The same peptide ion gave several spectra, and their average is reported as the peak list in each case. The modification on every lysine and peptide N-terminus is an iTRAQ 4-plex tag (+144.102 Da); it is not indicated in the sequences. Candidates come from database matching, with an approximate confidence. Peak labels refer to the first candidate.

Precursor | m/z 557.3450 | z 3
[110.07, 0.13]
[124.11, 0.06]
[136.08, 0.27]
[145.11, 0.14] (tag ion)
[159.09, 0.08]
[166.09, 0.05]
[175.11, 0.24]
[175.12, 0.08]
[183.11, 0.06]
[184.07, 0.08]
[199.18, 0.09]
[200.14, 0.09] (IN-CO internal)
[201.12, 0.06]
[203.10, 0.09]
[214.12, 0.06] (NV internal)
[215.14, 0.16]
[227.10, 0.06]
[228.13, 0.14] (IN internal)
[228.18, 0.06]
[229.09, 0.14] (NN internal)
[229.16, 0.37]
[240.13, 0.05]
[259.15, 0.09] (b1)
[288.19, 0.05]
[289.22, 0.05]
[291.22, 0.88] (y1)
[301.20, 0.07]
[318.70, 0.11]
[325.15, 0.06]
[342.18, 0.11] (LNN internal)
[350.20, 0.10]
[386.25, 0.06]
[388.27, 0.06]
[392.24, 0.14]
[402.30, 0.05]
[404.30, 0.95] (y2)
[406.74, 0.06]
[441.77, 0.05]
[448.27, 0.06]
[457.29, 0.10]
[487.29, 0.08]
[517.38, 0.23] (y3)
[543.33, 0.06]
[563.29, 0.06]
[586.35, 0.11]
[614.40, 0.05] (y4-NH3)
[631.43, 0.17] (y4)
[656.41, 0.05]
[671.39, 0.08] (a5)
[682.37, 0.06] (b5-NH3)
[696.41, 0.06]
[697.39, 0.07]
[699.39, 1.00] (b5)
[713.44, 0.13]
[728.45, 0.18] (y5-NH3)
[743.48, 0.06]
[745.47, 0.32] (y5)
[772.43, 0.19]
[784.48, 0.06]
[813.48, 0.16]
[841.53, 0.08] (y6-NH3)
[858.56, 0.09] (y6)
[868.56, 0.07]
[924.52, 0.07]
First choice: NINVNILNNLLK
ID confidence: near certain
Modified residues: only the fixed ones
Calculated mass: 1669.0130 Da
Share of listed intensity explained: 53%
Bond coverage: 8 of 11
From protein: Pentatricopeptide repeat-containing protein 1, apicoplast (PPR1, Q8IM30)
Location: 408-419
Organism: Plasmodium falciparum

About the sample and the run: Sample: Plasmodium falciparum. Fragment ions were generated by HCD.